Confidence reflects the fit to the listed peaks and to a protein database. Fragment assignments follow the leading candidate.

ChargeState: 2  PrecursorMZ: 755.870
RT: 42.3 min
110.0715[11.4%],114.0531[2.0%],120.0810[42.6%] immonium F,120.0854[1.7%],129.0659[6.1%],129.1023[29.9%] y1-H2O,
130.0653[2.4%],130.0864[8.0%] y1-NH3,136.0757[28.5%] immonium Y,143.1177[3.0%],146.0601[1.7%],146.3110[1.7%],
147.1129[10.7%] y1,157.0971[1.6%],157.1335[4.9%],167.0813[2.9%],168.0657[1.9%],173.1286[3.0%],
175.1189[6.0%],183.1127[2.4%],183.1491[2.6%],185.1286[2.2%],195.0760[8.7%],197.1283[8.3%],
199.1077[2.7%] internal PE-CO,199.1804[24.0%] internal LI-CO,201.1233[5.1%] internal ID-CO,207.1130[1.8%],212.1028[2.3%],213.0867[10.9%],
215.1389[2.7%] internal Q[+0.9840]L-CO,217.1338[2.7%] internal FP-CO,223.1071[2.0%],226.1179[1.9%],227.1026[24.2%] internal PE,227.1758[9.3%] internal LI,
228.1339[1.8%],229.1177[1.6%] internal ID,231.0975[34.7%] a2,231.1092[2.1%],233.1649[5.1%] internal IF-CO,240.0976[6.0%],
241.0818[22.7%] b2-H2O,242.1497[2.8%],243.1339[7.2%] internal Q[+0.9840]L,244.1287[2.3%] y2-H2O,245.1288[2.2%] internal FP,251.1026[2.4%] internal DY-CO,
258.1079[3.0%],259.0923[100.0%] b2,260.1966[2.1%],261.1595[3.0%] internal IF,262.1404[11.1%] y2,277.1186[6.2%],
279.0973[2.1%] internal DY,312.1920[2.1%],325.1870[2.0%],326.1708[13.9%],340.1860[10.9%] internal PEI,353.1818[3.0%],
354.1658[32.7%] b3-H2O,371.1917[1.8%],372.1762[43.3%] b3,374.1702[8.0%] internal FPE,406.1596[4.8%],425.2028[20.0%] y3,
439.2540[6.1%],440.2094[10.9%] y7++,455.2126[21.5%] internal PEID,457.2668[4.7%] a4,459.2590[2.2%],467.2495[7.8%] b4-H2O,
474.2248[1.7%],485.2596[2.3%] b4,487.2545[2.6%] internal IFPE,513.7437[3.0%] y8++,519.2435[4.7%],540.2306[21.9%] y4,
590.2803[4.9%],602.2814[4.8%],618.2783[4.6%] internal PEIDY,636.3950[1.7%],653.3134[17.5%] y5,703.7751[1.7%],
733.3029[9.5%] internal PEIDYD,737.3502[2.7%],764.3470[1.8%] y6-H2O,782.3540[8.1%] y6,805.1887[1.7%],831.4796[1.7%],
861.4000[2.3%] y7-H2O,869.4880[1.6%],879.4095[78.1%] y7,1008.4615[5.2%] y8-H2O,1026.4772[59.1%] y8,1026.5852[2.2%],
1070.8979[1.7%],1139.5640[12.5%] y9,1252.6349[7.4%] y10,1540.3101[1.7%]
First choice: EQ[+0.9840]LIFPEIDYDK
Confidence: very strong, 98%
Chemical formula: C70H103N13O24
Calculated monoisotopic mass: 1509.7239 Da
Explained intensity: 81%
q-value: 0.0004
Order not shown by the fragments: E1-Q2

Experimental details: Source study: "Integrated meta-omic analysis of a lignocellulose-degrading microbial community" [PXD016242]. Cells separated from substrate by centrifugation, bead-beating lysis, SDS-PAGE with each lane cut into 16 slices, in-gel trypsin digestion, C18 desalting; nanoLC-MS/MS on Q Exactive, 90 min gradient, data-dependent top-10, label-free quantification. Experimental condition: organism: SEM1b microbial consortium (Ruminiclostridium thermocellum, Coprothermobacter proteolyticus, Methanothermobacter thermautotrophicus and others); material: cells from culture; medium: spruce cellulose medium; time: 13 h. Cleavage enzyme: trypsin. For these measurements the instrument was Q Exactive and fragmentation was done by HCD.